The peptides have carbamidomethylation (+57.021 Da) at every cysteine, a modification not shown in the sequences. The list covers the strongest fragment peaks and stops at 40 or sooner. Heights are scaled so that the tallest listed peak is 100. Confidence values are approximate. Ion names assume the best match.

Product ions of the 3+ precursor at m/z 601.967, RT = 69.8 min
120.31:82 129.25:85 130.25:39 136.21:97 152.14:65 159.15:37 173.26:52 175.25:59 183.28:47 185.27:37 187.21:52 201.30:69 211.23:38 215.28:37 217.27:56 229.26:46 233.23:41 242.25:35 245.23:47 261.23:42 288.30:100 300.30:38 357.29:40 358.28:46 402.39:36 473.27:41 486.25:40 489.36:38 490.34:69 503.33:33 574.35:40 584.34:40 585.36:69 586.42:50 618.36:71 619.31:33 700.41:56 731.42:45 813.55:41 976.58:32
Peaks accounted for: 175.25: y1 | 288.30: y2 | 490.34: y4 | 585.36: b6 | 618.36: y5 | 619.31: y5 isotope | 731.42: y6 | 813.55: b8
Possible sequences: {"LGIGEDVEEMLQSDLR": "90%"}
Elemental formula: C75H126N20O29S
Calculated mass: 1802.8720 Da
Intensity explained: 24%
Species: Escherichia coli
Stretches of unproven order: L1-D6, V7-E8, E9-M10, S13-D14

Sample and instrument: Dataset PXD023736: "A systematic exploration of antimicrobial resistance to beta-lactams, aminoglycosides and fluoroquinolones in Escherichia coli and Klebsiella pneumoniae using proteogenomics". Organism: Escherichia coli. Experimental condition: material: cell pellet; medium: Mueller-Hinton II broth; time: overnight culture. The peptides come from proteins digested with trypsin. Note that the data were acquired on Orbitrap Fusion Lumos with HCD fragmentation. Expect fragment mass errors of up to 0.5 m/z.